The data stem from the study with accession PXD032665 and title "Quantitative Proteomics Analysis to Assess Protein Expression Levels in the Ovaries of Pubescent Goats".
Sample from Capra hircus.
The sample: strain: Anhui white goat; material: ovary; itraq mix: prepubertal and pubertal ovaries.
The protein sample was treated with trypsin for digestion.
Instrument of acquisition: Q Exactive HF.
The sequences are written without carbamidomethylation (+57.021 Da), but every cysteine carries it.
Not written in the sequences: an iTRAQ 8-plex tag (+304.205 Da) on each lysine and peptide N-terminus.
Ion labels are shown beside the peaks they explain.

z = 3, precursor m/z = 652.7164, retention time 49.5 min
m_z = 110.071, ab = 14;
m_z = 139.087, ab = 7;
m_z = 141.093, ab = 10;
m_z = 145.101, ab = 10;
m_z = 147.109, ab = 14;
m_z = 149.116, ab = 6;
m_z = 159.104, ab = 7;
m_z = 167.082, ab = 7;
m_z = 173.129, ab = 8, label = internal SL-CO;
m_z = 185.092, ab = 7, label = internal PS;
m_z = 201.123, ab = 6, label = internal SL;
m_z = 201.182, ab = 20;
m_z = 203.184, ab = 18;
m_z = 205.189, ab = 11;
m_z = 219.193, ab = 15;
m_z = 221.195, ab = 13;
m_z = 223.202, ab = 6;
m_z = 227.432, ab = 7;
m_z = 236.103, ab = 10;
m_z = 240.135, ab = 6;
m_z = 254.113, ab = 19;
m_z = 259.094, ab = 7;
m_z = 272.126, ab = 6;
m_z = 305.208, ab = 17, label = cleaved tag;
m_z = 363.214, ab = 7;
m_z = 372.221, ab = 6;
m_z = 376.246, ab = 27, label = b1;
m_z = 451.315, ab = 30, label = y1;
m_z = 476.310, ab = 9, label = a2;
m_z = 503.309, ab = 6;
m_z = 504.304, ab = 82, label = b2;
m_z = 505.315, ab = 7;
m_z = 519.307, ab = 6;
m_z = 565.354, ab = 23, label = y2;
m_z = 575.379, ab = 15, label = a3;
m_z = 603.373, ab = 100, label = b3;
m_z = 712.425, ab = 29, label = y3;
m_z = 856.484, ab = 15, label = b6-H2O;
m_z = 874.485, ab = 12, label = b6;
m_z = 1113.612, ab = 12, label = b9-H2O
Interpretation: AQVPSSLGSLFNK
ID confidence: almost certain
Not ruled out: none found
Modifications: only the fixed ones
Chemical formula: C74[13C]14H146N22[15N]2O25
Matched intensity: 61%
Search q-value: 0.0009
Neutral mass: 1955.127 Da